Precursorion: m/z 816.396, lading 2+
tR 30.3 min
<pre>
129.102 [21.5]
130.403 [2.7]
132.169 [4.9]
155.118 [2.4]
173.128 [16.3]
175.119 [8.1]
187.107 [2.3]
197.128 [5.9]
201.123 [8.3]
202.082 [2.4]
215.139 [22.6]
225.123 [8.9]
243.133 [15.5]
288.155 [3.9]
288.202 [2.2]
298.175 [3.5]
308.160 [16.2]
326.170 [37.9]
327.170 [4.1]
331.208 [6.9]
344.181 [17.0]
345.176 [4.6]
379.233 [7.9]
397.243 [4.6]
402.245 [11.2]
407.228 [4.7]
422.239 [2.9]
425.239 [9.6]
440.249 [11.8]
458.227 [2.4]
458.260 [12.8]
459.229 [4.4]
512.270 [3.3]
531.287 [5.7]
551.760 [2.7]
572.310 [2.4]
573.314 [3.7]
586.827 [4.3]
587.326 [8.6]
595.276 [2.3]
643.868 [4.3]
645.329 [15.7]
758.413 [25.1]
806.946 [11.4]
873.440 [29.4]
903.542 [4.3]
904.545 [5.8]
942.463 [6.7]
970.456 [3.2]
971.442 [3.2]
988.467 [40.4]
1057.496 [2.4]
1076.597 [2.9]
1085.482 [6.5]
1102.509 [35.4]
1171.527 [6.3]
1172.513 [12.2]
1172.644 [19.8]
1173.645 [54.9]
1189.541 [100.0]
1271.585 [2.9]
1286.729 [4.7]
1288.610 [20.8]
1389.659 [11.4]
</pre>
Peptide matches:
1. ELTVSNN(+0.98)DINEAGVR (99%)
Modified residues: deamidation on N7 | Share of listed intensity explained: 66% | Bond coverage: 12 of 14 | Protein match: Ribonuclease inhibitor (RNH1, P13489) | Taxon: Homo sapiens | Neutral mass: 1630.777 Da | Stretches of unproven order: E1-L2, G13-V14
Peak annotations: 175.119 y1; 331.208 y3; 402.245 y4; 531.287 y5; 645.329 y6; 758.413 y7; 873.440 y8; 988.467 y9; 1102.509 y10; 551.760 y10++; 1189.541 y11; 595.276 y11++; 1288.610 y12; 1389.659 y13; 243.133 b2; 344.181 b3; 970.456 y9-H2O; 971.442 y9-NH3; 1085.482 y10-NH3; 1171.527 y11-H2O; 1172.513 y11-NH3; 1271.585 y12-NH3; 225.123 b2-H2O; 326.170 b3-H2O; 425.239 b4-H2O; 512.270 b5-H2O; 215.139 a2; 173.128 int(TV-CO); 187.107 int(VS); 201.123 int(TV); 202.082 int(SN); 288.155 int(TVS)

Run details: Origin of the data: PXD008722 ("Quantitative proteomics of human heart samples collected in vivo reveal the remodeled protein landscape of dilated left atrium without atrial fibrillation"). organism=Homo sapiens. Conditions of this sample: material: right atrium biopsy; clinical group: mitral valve regurgitation; fraction: 9. Digestion protease: trypsin. Instrument = Q Exactive; fragmentation = HCD.